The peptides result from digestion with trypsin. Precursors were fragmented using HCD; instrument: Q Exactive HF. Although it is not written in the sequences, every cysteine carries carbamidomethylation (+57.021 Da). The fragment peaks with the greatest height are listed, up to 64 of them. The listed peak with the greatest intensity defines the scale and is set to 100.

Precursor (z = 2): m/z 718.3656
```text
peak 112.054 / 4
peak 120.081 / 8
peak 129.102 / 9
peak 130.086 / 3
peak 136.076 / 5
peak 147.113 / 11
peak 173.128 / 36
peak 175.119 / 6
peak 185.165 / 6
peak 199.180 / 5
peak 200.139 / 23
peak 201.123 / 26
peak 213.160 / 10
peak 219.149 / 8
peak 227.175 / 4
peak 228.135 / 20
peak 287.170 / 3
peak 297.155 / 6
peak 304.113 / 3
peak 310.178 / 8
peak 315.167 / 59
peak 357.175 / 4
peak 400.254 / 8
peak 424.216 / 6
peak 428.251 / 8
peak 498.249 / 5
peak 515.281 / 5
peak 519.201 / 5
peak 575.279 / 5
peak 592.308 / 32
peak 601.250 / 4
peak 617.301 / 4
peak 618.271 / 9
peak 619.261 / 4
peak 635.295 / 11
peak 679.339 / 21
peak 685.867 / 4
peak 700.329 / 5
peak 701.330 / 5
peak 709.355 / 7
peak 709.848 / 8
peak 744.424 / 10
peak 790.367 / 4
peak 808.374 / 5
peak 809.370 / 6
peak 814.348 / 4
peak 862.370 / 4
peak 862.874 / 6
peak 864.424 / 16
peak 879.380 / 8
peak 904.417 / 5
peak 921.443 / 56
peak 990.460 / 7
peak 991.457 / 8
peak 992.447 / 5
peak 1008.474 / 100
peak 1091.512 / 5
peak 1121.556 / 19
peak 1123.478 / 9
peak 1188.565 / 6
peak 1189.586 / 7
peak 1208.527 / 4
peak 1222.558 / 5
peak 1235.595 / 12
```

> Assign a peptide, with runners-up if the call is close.
1) SLNLSGGQSPANYK | 99%

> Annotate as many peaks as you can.
147.113  y1
310.178  y2
424.216  y3
592.308  y5
679.339  y6
864.424  y8
921.443  y9
1008.474  y10
1121.556  y11
1235.595  y12
201.123  b2
315.167  b3
428.251  b4
515.281  b5
129.102  y1-H2O
130.086  y1-NH3
575.279  y5-NH3
790.367  y7-NH3
904.417  y9-NH3
990.460  y10-H2O
991.457  y10-NH3
297.155  b3-H2O
173.128  a2
287.170  a3
400.254  a4
709.355  parent-H2O++
709.848  parent-NH3++
200.139  LN-CO internal
228.135  LN internal
136.076  Imm-Y

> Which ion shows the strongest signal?
Peak at m/z 1008.474, assigned y10: the last 10 residues (SGGQSPANYK), charge 1+.

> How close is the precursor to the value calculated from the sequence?
Using the theoretical m/z of 718.3624, one obtains an error of +4.4 ppm.

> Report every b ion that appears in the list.
b2, b3, b4 and b5.